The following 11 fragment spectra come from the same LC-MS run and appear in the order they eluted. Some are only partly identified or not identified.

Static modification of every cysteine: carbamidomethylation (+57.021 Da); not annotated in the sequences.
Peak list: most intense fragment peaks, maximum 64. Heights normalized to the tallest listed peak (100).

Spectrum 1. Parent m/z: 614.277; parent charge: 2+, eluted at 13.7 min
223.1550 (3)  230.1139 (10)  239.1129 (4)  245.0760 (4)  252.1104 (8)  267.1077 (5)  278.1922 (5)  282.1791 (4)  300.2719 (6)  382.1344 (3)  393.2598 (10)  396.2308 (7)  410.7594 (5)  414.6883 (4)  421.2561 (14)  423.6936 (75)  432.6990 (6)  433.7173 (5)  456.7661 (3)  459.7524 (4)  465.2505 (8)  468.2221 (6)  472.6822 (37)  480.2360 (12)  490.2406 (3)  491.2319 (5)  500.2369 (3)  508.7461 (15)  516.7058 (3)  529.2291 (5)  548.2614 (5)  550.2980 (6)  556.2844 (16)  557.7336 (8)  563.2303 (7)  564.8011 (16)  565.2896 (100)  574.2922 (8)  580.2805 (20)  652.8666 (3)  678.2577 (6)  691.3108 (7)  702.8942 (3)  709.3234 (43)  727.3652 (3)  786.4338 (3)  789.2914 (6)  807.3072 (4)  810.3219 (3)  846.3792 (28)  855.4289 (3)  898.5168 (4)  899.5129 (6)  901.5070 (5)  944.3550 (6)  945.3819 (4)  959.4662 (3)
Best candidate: LGIHEDS[+79.9663]TNR[+6.0201] (0.95)
Interpreted peaks: 396.2308 y3; 563.2303 y4; 678.2577 y5; 807.3072 y6; 944.3550 y7; 472.6822 y7 2+; 529.2291 y8 2+; 557.7336 y9 2+; 421.2561 b4; 550.2980 b5; 465.2505 y4-H3PO4; 580.2805 y5-H3PO4; 709.3234 y6-H3PO4; 789.2914 y6-H2O; 846.3792 y7-H3PO4; 423.6936 y7-H3PO4 2+; 959.4662 y8-H3PO4; 480.2360 y8-H3PO4 2+; 508.7461 y9-H3PO4 2+; 393.2598 a4; 565.2896 precursor-H3PO4 2+; 239.1129 internal HE-CO; 245.0760 internal ED; 267.1077 internal HE; 382.1344 internal HED

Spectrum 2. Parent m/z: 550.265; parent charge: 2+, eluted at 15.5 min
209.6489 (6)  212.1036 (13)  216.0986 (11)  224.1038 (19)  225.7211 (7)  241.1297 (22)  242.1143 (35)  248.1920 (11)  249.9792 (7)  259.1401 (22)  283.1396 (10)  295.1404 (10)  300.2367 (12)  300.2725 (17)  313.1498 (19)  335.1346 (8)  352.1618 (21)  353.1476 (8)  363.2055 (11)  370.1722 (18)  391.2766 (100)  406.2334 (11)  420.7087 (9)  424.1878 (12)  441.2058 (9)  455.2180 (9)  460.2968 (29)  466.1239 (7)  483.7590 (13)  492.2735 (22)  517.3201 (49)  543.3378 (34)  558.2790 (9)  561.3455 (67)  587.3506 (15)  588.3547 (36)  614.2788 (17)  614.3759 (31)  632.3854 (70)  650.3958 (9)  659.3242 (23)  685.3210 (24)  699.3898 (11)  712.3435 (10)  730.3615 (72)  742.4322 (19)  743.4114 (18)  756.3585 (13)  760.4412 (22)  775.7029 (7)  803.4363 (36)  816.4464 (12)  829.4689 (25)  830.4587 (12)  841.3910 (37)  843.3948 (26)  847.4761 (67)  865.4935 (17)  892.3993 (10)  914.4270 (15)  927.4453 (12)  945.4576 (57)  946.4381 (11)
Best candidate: GPSQATS[+79.9663]PIR[+6.0201] (0.99)
Interpreted peaks: 391.2766 y3; 558.2790 y4; 659.3242 y5; 730.3615 y6; 945.4576 y8; 242.1143 b3; 370.1722 b4; 441.2058 b5; 460.2968 y4-H3PO4; 561.3455 y5-H3PO4; 632.3854 y6-H3PO4; 712.3435 y6-H2O; 760.4412 y7-H3PO4; 841.3910 y7-NH3; 420.7087 y7-H2O 2+; 847.4761 y8-H3PO4; 927.4453 y8-H2O; 224.1038 b3-H2O; 352.1618 b4-H2O; 353.1476 b4-NH3; 424.1878 b5-NH3; 216.0986 internal SQ; 295.1404 internal PSQ-H2O; 313.1498 internal PSQ

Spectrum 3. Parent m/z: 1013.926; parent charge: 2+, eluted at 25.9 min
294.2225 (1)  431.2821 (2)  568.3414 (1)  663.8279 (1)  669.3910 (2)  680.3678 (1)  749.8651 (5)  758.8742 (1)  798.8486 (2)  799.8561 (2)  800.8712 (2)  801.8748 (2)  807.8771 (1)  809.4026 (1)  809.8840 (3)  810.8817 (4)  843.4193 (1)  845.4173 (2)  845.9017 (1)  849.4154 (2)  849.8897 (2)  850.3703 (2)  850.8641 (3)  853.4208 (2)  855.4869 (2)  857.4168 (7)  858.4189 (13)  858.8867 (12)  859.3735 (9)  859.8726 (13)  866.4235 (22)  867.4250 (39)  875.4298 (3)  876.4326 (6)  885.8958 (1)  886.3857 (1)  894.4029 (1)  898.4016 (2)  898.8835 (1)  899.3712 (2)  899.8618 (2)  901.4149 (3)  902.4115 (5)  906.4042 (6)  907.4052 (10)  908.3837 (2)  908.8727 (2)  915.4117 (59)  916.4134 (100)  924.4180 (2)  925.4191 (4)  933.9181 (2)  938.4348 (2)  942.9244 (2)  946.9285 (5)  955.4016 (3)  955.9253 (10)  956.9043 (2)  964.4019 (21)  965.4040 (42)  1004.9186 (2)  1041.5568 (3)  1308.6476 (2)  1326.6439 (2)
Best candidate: EEQTDTS[+79.9663]DGESVTHHIR[+6.0201] (0.55); or EEQTDT[+79.9663]SDGESVTHHIR[+6.0201] (0.35)
Interpreted peaks for the leading candidate: 294.2225 y2; 431.2821 y3; 568.3414 y4; 669.3910 y5; 855.4869 y7; 1041.5568 y9; 1326.6439 y12-H3PO4; 663.8279 y12-H3PO4 2+; 1004.9186 precursor-H2O 2+

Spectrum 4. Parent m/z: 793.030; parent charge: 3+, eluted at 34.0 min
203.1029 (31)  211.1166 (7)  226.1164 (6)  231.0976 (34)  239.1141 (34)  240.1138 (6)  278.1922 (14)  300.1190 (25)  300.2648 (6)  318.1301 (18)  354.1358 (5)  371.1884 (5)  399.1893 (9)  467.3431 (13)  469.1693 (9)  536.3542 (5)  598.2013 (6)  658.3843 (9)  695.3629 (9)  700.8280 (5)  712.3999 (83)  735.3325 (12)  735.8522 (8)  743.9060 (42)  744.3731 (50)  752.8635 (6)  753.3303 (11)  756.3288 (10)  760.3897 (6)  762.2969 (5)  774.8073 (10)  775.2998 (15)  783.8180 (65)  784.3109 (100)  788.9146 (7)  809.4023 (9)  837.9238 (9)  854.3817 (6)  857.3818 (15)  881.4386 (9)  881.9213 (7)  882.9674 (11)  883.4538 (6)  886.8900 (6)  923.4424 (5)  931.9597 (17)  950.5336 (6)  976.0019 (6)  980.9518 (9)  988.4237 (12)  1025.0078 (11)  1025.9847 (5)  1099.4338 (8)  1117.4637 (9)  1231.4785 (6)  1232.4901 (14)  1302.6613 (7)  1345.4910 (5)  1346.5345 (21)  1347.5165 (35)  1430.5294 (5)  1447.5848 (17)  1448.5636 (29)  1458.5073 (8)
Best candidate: TESVTSGPMSPEGS[+79.9663]PSK[+4.0251]S[+79.9663]PSK[+4.0251]K[+4.0251] (0.75); or TESVTSGPMSPEGSPS[+79.9663]K[+4.0251]S[+79.9663]PSK[+4.0251]K[+4.0251] (0.10); or TESVTSGPMS[+79.9663]PEGSPSK[+4.0251]S[+79.9663]PSK[+4.0251]K[+4.0251] (0.05); or TESVTSGPMSPEGS[+79.9663]PS[+79.9663]K[+4.0251]SPSK[+4.0251]K[+4.0251] (0.05)
Interpreted peaks for the leading candidate: 467.3431 y4; 950.5336 y8; 700.8280 y12 2+; 886.8900 y16 2+; 980.9518 y18 2+; 231.0976 b2; 318.1301 b3; 536.3542 y5-H3PO4; 1302.6613 y12-H3PO4; 695.3629 y13-H3PO4 2+; 735.3325 y13-H2O 2+; 809.4023 y15-H3PO4 2+; 837.9238 y16-H3PO4 2+; 881.4386 y17-H3PO4 2+; 931.9597 y18-H3PO4 2+; 1025.0078 y20-H3PO4 2+; 300.1190 b3-H2O; 399.1893 b4-H2O; 203.1029 a2

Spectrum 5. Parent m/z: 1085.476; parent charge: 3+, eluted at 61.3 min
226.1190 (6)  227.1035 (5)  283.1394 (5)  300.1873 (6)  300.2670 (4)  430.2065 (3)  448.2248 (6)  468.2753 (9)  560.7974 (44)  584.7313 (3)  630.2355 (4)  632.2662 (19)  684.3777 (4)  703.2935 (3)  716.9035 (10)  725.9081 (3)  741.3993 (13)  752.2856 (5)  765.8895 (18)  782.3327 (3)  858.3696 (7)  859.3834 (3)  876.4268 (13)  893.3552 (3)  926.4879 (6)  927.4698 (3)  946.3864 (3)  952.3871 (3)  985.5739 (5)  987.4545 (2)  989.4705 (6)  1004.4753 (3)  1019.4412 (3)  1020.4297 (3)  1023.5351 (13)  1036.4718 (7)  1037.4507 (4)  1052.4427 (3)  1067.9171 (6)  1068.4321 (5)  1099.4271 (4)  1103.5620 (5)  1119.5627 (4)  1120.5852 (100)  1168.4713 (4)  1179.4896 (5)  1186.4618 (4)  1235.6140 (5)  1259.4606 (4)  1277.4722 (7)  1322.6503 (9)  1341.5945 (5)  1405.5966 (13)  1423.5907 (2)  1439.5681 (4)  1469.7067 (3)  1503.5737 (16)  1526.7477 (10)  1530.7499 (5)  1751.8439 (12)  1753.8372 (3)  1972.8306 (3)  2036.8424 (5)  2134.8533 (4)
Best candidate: R[+6.0201]HS[+79.9663]VSEM[+15.9949]TSCPEPQGFSDPPGQGPTGTFR[+6.0201] (0.85); or R[+6.0201]HSVS[+79.9663]EM[+15.9949]TSCPEPQGFSDPPGQGPTGTFR[+6.0201] (0.10)
Interpreted peaks for the leading candidate: 684.3777 y6; 741.3993 y7; 926.4879 y9; 1023.5351 y10; 1120.5852 y11; 560.7974 y11 2+; 1235.6140 y12; 1322.6503 y13; 1469.7067 y14; 1526.7477 y15; 1751.8439 y17; 876.4268 y17 2+; 989.4705 y19 2+; 300.1873 b2; 782.3327 b6; 1277.4722 b10; 1503.5737 b12; 752.2856 b12 2+; 893.3552 b15 2+; 2134.8533 b18; 1067.9171 b18 2+; 1103.5620 y11-NH3; 468.2753 b4-H3PO4; 1099.4271 b9-H2O; 1179.4896 b10-H3PO4; 1259.4606 b10-H2O; 630.2355 b10-H2O 2+; 1405.5966 b12-H3PO4; 1439.5681 b12-CH4SO; 703.2935 b12-H3PO4 2+; 2036.8424 b18-H3PO4; 226.1190 internal PQ; 227.1035 internal PE; 283.1394 internal PQG; 430.2065 internal PQGF; 632.2662 internal PQGFSD

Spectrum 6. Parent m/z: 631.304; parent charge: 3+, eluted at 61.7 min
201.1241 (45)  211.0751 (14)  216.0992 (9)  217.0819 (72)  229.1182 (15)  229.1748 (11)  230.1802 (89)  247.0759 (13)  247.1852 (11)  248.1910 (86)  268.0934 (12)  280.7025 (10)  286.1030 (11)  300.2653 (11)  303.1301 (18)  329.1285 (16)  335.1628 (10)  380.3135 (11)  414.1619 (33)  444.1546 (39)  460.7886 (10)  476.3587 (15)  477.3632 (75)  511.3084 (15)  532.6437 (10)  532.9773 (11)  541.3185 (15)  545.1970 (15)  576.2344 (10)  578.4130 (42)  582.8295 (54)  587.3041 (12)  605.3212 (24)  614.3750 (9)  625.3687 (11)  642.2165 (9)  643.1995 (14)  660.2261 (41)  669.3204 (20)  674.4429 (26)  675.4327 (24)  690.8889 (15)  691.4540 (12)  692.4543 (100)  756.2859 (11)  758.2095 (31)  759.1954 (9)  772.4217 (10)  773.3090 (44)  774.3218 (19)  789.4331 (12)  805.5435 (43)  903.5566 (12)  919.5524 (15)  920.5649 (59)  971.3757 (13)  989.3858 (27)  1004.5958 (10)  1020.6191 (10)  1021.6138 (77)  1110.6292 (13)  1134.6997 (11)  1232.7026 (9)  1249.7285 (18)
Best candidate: SES[+79.9663]QMDITDINTPK[+4.0251]PK[+4.0251] (0.95)
Interpreted peaks: 248.1910 y2; 380.3135 y3; 477.3632 y4; 578.4130 y5; 692.4543 y6; 805.5435 y7; 920.5649 y8; 460.7886 y8 2+; 1021.6138 y9; 511.3084 y9 2+; 1134.6997 y10; 1249.7285 y11; 625.3687 y11 2+; 690.8889 y12 2+; 217.0819 b2; 758.2095 b6; 230.1802 y2-H2O; 280.7025 y5-H2O 2+; 674.4429 y6-H2O; 675.4327 y6-NH3; 1004.5958 y9-NH3; 1232.7026 y11-NH3; 789.4331 y14-H3PO4 2+; 286.1030 b3-H3PO4; 414.1619 b4-H3PO4; 545.1970 b5-H3PO4; 660.2261 b6-H3PO4; 773.3090 b7-H3PO4; 989.3858 b9-H3PO4; 201.1241 internal DI-CO; 216.0992 internal NT; 229.1182 internal DI; 247.0759 internal MD

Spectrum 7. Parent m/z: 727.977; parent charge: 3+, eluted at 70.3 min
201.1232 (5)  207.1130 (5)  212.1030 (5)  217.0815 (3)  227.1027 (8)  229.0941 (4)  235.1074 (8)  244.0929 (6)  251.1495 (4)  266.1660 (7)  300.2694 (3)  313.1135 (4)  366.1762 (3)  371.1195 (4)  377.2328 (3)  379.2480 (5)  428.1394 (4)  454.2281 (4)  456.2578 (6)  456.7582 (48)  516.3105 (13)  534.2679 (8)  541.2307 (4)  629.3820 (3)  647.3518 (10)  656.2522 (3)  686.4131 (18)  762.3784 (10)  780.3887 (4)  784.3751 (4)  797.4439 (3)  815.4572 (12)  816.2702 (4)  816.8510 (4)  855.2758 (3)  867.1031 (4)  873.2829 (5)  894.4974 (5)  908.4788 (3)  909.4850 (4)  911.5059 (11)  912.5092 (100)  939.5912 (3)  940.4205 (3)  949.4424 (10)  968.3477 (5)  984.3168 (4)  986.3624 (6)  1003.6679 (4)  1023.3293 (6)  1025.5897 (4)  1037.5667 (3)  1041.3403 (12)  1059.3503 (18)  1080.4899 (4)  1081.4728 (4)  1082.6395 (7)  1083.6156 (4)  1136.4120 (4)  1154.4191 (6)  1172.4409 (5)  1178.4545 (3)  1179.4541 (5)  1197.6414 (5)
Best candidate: GEGGSEDGS[+79.9663]EDGLPEGIHLDK[+4.0251] (0.80); or GEGGS[+79.9663]EDGSEDGLPEGIHLDK[+4.0251] (0.15)
Interpreted peaks for the leading candidate: 266.1660 y2; 379.2480 y3; 516.3105 y4; 686.4131 y6; 815.4572 y7; 912.5092 y8; 456.7582 y8 2+; 1025.5897 y9; 1197.6414 y11; 244.0929 b3; 797.4439 y7-H2O; 894.4974 y8-H2O; 784.3751 y15-H3PO4 2+; 949.4424 y19-H3PO4 2+; 1059.3503 b12-H3PO4; 1172.4409 b13-H3PO4; 217.0815 internal SE; 227.1027 internal PE; 251.1495 internal IH; 366.1762 internal HLD; 534.2679 internal PEGIH; 647.3518 internal PEGIHL

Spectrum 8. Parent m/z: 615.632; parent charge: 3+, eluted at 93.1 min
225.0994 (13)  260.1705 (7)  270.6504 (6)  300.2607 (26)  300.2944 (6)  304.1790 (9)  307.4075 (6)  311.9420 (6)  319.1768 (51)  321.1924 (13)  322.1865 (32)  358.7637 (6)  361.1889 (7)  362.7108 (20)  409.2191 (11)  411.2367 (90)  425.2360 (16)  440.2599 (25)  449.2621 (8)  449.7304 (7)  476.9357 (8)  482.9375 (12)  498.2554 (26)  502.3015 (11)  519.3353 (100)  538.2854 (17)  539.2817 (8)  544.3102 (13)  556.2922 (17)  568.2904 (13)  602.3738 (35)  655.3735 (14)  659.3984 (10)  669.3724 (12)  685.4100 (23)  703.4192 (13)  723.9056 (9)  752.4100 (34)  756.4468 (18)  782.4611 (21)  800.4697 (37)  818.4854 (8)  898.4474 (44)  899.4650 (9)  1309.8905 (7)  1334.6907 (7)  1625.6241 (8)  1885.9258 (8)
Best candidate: ALHSFIT[+79.9663]PPTT[+79.9663]PQLR[+6.0201] (0.98)
Interpreted peaks: 519.3353 y4; 260.1705 y4 2+; 898.4474 y7; 449.7304 y7 2+; 498.2554 y8 2+; 322.1865 b3; 409.2191 b4; 556.2922 b5; 669.3724 b6; 502.3015 y4-NH3; 602.3738 y5-H3PO4; 703.4192 y6-H3PO4; 800.4697 y7-H3PO4; 449.2621 y8-H3PO4 2+; 304.1790 b3-H2O; 538.2854 b5-H2O; 752.4100 b7-H3PO4; 425.2360 b8-H3PO4 2+; 225.0994 internal HS

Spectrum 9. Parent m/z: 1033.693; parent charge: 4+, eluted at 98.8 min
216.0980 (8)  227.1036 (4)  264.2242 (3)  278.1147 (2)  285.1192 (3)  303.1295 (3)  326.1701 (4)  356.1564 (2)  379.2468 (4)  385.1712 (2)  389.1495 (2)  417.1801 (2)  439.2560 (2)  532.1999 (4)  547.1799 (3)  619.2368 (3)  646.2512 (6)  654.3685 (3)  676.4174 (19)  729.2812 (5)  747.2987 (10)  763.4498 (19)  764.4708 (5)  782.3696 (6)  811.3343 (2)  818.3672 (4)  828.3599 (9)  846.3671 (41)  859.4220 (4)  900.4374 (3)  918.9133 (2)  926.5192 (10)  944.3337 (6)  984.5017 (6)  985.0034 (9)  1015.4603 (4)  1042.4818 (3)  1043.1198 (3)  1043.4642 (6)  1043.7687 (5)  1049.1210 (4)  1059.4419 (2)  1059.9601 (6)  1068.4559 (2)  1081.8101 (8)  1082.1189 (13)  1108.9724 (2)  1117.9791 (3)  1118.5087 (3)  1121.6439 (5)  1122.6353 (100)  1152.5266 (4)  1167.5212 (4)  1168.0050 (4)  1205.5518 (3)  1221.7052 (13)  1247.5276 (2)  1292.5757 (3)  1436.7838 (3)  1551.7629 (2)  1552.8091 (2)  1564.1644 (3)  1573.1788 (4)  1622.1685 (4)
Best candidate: SQSASVESIPEVLEECTS[+79.9663]PADHSDSASVHDMDYVNPR[+6.0201] (0.70); or SQSASVESIPEVLEECT[+79.9663]SPADHSDSASVHDMDYVNPR[+6.0201] (0.10)
Interpreted peaks for the leading candidate: 654.3685 y5; 900.4374 y7; 1015.4603 y8; 1152.5266 y9; 1059.9601 y19 2+; 1622.1685 y28 2+; 216.0980 b2; 303.1295 b3; 1247.5276 b34 3+; 1573.1788 y28-H3PO4 2+; 285.1192 b3-H2O; 356.1564 b4-H2O

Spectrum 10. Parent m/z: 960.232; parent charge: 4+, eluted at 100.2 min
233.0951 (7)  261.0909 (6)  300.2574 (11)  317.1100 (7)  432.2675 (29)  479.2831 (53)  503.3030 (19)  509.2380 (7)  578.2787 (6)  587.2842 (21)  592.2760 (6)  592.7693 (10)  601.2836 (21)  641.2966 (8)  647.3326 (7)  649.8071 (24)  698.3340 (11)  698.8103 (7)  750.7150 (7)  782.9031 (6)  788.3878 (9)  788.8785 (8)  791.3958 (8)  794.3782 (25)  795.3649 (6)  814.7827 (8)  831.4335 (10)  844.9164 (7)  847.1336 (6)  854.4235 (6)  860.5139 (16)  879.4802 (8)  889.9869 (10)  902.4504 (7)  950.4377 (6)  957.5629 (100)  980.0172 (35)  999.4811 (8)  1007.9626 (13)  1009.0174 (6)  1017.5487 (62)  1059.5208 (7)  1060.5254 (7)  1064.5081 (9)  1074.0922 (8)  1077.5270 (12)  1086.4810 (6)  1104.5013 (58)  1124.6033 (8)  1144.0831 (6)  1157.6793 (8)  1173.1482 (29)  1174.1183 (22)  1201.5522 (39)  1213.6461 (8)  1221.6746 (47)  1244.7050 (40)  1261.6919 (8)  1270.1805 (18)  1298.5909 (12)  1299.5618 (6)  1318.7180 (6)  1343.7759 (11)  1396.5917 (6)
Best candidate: SDNSDIR[+6.0201]PSGS[+79.9663]PPPPTLPASPSNHVSSLPPFIAPPGR[+6.0201] (0.50); or SDNSDIR[+6.0201]PS[+79.9663]GSPPPPTLPASPSNHVSSLPPFIAPPGR[+6.0201] (0.45)
Interpreted peaks for the leading candidate: 432.2675 y4; 503.3030 y5; 860.5139 y8; 957.5629 y9; 479.2831 y9 2+; 1157.6793 y11; 1244.7050 y12; 1343.7759 y13; 889.9869 y17 2+; 1017.5487 y20 2+; 1074.0922 y21 2+; 1124.6033 y22 2+; 1173.1482 y23 2+; 1221.6746 y24 2+; 814.7827 y24 3+; 1270.1805 y25 2+; 847.1336 y25 3+; 1318.7180 y26 2+; 879.4802 y26 3+; 317.1100 b3; 794.3782 b7; 1396.5917 b13; 1261.6919 y25-NH3 2+; 509.2380 b10-H2O 2+; 1104.5013 b11-H3PO4; 1201.5522 b12-H3PO4; 601.2836 b12-H3PO4 2+; 1298.5909 b13-H3PO4; 649.8071 b13-H3PO4 2+; 698.3340 b14-H3PO4 2+; 902.4504 b18-H3PO4 2+

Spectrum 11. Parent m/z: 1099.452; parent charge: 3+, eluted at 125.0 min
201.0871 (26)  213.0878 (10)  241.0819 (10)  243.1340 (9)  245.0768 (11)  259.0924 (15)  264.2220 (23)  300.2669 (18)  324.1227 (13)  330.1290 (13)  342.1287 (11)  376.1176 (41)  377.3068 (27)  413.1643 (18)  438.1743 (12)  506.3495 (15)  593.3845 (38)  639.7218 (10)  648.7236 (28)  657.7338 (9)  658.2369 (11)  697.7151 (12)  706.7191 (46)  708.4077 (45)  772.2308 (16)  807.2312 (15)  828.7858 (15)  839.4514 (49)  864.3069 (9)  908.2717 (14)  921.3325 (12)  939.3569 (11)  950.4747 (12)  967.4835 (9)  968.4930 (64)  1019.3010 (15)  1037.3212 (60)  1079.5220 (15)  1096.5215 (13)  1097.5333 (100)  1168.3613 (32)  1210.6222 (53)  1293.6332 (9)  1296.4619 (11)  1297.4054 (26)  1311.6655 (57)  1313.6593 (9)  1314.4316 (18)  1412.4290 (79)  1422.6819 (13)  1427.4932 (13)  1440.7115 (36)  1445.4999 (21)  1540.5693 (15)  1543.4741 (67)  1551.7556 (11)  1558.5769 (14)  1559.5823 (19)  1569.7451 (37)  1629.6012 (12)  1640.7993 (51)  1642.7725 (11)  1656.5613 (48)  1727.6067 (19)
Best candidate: HADNS[+79.9663]SDTEMEDMIAEETLEEMDSELLK[+4.0251] (0.65); or HADNSS[+79.9663]DTEMEDMIAEETLEEMDSELLK[+4.0251] (0.30)
Interpreted peaks for the leading candidate: 264.2220 y2; 377.3068 y3; 506.3495 y4; 593.3845 y5; 708.4077 y6; 839.4514 y7; 968.4930 y8; 1097.5333 y9; 1210.6222 y10; 1311.6655 y11; 1440.7115 y12; 1569.7451 y13; 1640.7993 y14; 438.1743 b4; 807.2312 b7; 908.2717 b8; 1037.3212 b9; 1168.3613 b10; 1297.4054 b11; 1412.4290 b12; 706.7191 b12 2+; 1543.4741 b13; 1656.5613 b14; 828.7858 b14 2+; 1727.6067 b15; 864.3069 b15 2+; 950.4747 y8-H2O; 1079.5220 y9-H2O; 1551.7556 y13-H2O; 939.3569 b9-H3PO4; 1019.3010 b9-H2O; 657.7338 b12-H3PO4 2+; 697.7151 b12-H2O 2+; 1445.4999 b13-H3PO4; 1558.5769 b14-H3PO4; 1629.6012 b15-H3PO4; 201.0871 internal AE; 241.0819 internal EE-H2O; 243.1340 internal LE; 245.0768 internal ED; 259.0924 internal EE; 330.1290 internal AEE; 376.1176 internal MED; 658.2369 b12-H3PO4 2+ isotope; 1559.5823 b14-H3PO4 isotope

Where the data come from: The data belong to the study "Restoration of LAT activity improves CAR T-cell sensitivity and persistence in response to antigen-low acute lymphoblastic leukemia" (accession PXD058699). Sample organism: Homo sapiens. Sample details: strain: Jurkat (CD22BBz CAR clone) co-incubated with NALM6; material: cells; time: 15 min co-incubation; extract: phosphopeptides (TiO2 and Fe-NTA enrichment); fraction: high pH fraction 5. Proteins were digested with trypsin. These are HCD spectra acquired on Q Exactive HF-X.